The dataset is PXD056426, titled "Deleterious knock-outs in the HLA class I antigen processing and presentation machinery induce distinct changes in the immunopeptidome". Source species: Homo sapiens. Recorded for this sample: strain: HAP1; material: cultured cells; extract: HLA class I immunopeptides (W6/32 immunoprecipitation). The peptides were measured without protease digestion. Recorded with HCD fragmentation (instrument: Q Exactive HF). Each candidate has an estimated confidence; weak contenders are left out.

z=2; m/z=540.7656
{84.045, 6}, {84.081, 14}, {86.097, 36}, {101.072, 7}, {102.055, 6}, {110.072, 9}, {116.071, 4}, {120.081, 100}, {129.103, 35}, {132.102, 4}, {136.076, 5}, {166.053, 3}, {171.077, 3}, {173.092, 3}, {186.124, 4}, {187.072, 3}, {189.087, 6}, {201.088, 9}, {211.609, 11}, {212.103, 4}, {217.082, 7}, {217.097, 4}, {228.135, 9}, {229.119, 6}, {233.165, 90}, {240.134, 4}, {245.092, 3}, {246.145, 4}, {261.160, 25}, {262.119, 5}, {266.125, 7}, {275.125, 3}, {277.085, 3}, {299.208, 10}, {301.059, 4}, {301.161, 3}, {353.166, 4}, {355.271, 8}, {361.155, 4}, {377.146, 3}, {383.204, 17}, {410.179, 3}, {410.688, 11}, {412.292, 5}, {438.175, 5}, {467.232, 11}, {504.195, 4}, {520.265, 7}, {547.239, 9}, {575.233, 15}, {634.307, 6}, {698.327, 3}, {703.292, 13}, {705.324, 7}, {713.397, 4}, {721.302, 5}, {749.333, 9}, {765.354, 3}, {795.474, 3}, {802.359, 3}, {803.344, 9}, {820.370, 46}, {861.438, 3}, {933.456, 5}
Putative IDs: {"FLADNHHQV": "almost certain, 99%"}
Mods: none; Elemental formula: C48H69N15O14; Calculated monoisotopic mass: 1079.5148 Da; Precursor error: +1.7 ppm; Matched intensity: 65%; Backbone bonds with an ion: 7 of 8; Protein: Serine-protein kinase ATM (ATM, Q13315); Observed mass: 1079.517 Da; Order not shown by the fragments: Q8-V9
Fragment annotation: immonium F at 120.081, a2 at 233.165, y7 at 820.370, immonium L/I at 86.097, b2 at 261.160, y3 at 383.204, y7++ at 410.688, y8++ at 467.232, immonium H at 110.072, y6 at 749.333, y7-NH3 at 803.344, y2-H2O at 228.135, y4 at 520.265, immonium Q at 101.072, internal HQ at 266.125, y2-NH3 at 229.119, y5 at 634.307, immonium Q-NH3 at 84.045, internal ADNH at 438.175, y8 at 933.456, internal DNHH at 504.195, y2 at 246.145, b6 at 698.327, y7-H2O at 802.359, internal AD at 187.072, internal HH at 275.125